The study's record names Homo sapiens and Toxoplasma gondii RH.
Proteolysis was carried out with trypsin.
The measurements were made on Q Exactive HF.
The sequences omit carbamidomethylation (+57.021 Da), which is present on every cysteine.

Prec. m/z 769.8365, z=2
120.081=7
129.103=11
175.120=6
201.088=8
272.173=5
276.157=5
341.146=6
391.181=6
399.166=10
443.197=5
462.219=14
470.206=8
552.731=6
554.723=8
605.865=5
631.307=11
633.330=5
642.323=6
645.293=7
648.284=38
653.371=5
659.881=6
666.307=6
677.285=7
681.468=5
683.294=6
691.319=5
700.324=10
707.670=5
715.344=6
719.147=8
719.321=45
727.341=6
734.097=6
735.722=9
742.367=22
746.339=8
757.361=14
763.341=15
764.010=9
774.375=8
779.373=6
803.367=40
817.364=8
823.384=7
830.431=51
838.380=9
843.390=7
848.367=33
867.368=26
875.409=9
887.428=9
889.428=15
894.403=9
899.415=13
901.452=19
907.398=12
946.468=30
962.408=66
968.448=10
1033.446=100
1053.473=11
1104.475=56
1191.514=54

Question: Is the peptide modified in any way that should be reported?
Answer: The answer is no.

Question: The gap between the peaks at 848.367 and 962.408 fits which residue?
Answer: The difference is 114.041, which corresponds to asparagine (N), residue mass 114.043.

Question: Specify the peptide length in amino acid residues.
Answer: 15 amino acid residues.

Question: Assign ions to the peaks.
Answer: 276.16 -> y2, 391.18 -> y3, 462.22 -> y4, 648.28 -> y6, 719.32 -> y7, 848.37 -> y8, 962.41 -> y9, 1033.45 -> y10, 1104.48 -> y11, 1191.51 -> y12, 201.09 -> b2, 129.10 -> y1-H2O, 120.08 -> immonium F

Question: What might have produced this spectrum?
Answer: EAFSAANEAGEADEK
ID confidence: 0.99